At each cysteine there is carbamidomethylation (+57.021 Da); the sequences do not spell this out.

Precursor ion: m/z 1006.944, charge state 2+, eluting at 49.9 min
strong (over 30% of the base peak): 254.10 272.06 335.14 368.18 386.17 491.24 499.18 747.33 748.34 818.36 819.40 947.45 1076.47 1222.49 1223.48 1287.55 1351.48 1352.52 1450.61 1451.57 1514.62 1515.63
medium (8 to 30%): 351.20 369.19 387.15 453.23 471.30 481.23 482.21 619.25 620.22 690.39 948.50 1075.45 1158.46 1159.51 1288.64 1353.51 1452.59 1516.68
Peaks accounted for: y2 (335.14), y4 (491.24), y5 (619.25), y6 (690.39), y7 (747.33), y8 (818.36), y9 (947.45), y10 (1075.45), y11 (1222.49), y12 (1351.48), y13 (1514.62), b2 (272.06), b3 (386.17), b4 (499.18), b2-H2O (254.10), b3-H2O (368.18), b4-H2O (481.23), a4 (471.30), b3 13C (387.15), y5 13C (620.22), y7 13C (748.34), y8 13C (819.40), y9 13C (948.50)
Likeliest peptide: [Acetyl]-TQNIYEM[Oxidation]QEAGAQGVCR (0.70)
Observed mass: 2011.873 Da

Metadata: The sample was sourced from Danio rerio. Conditions of this sample: material: extracellular vesicles. The proteins were cleaved with trypsin. These are HCD spectra acquired on LTQ Orbitrap. Fragment m/z values are accurate only to about 0.5.